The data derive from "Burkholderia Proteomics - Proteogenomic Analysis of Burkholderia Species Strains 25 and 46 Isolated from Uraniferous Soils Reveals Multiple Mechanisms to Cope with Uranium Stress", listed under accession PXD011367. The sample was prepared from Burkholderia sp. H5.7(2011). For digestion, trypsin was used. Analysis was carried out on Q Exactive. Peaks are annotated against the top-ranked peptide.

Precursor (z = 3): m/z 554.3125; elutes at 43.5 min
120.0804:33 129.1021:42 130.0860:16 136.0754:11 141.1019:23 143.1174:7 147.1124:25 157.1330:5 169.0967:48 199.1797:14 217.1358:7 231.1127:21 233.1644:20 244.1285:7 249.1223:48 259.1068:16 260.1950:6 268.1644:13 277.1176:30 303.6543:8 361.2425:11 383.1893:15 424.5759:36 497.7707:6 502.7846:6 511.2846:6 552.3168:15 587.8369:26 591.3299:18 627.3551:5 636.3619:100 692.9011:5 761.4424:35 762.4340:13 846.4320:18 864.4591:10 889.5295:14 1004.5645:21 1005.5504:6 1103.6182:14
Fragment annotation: y1 +K = 147.1124; y2 +L = 260.1950; y3 +T = 361.2425; y5 +TE = 591.3299; y7 +GI = 761.4424; y8 +K = 889.5295; y9 +D = 1004.5645; y9(2+) = 502.7846; y10 +V = 1103.6182; y10(2+) = 552.3168; y11(2+) +A = 587.8369; y12(2+) +P = 636.3619; y12(3+) = 424.5759; y13(2+) +I = 692.9011; b2 +EF = 277.1176; y1-H2O = 129.1021; y1-NH3 = 130.0860; y12-H2O(2+) = 627.3551; b2-H2O = 259.1068; a2 = 249.1223; internal PA-CO = 141.1019; internal PA = 169.0967; internal DK = 244.1285; internal PAV = 268.1644; internal PAVD = 383.1893; internal PAVDK = 511.2846; Imm-F = 120.0804
Match: EFIPAVDKGITETLK
Match confidence: high, 99%
Alternatives: -
Molecular formula: C76H125N17O24
Monoisotopic mass: 1659.9083 Da
Error: +4.4 ppm
Cleavages seen: 11 of 14
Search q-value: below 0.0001
Measured neutral mass: 1659.916 Da
Residues the ladder does not order: E1-F2, G9-I10, T11-E12